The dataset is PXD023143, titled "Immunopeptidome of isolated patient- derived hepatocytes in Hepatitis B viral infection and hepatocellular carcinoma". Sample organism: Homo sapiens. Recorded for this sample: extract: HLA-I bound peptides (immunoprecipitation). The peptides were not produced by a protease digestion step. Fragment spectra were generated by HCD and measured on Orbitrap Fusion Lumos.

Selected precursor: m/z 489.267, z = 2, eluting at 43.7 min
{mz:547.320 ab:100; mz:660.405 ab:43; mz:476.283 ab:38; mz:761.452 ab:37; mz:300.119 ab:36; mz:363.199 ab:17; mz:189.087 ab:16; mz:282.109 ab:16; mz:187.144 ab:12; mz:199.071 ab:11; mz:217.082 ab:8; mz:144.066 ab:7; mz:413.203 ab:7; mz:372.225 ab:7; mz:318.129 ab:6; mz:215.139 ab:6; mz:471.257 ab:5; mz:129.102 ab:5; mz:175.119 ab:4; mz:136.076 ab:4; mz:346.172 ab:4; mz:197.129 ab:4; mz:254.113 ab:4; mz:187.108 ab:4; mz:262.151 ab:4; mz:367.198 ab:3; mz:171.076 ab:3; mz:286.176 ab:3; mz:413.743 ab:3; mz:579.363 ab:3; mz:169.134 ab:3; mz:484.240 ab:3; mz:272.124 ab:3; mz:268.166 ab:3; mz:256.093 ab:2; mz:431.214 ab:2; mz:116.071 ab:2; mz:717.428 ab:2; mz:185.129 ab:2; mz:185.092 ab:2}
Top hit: DTTLAITSR
Reliability: high
Close rivals: none close
Mods: none | Elemental formula: C40H72N12O16 | Share of listed intensity explained: 84% | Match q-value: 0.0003 | Protein's organism: Homo sapiens | Residues the ladder does not order: D1-T2
Peak annotations:
| m/z | ion |
|---|---|
| 175.119 | y1 +R |
| 262.151 | y2 +S |
| 363.199 | y3 +T |
| 476.283 | y4 +I |
| 547.320 | y5 +A |
| 660.405 | y6 +L |
| 761.452 | y7 +T |
| 217.082 | b2 +DT |
| 318.129 | b3 +T |
| 431.214 | b4 +L |
| 346.172 | y3-NH3 |
| 372.225 | y7-H2O^2+ |
| 199.071 | b2-H2O |
| 300.119 | b3-H2O |
| 413.203 | b4-H2O |
| 484.240 | b5-H2O |
| 189.087 | a2 |
| 185.129 | int. LA |
| 187.144 | int. TL-CO |
| 197.129 | int. TL-H2O |
| 215.139 | int. TL |
| 268.166 | int. TLA-H2O |
| 286.176 | int. TLA |